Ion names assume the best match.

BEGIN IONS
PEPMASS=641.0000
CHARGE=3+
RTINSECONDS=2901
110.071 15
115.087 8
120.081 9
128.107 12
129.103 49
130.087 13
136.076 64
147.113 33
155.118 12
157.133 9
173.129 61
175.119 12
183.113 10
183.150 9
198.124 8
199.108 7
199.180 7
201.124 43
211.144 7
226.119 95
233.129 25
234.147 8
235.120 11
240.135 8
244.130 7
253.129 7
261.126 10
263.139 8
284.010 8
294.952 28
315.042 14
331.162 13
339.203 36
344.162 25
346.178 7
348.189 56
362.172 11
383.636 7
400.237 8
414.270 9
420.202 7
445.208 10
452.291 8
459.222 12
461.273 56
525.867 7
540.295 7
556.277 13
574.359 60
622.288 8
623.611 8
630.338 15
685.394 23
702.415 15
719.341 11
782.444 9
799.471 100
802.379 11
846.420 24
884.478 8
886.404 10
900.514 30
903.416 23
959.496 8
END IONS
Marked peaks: 147.11 = y1 | 234.15 = y2 | 348.19 = y3 | 461.27 = y4 | 574.36 = y5 | 702.42 = y6 | 799.47 = y7 | 400.24 = y7++ | 900.51 = y8 | 201.12 = b2 | 459.22 = b5 | 556.28 = b6 | 719.34 = b7 | 129.10 = y1-H2O | 130.09 = y1-NH3 | 331.16 = y3-NH3 | 685.39 = y6-NH3 | 782.44 = y7-NH3 | 183.11 = b2-H2O | 240.14 = b3-H2O | 802.38 = b8-H2O | 903.42 = b9-H2O | 173.13 = a2 | 198.12 = internal PQ-CO | 199.11 = internal TP | 226.12 = internal PQ | 233.13 = internal PY-CO | 261.13 = internal PY | 339.20 = internal PQI | 344.16 = internal PYT-H2O | 362.17 = internal PYT | 452.29 = internal PQII | 136.08 = immonium Y
Candidate: LSGSNPYTTVTPQIINSK with an M+1 precursor - 90%
Elemental formula: C84H138N22O29
Calculated mass: 1919.0000 Da
Protein's organism: Homo sapiens
Precursor neutral mass: 1919.978 Da (M+1 peak)
Stretches of unproven order: L1-S2, G3-N5, T8-V10

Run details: The sample under study is from Homo sapiens. Enzymatic digestion was performed using trypsin. How were the ions fragmented? By HCD.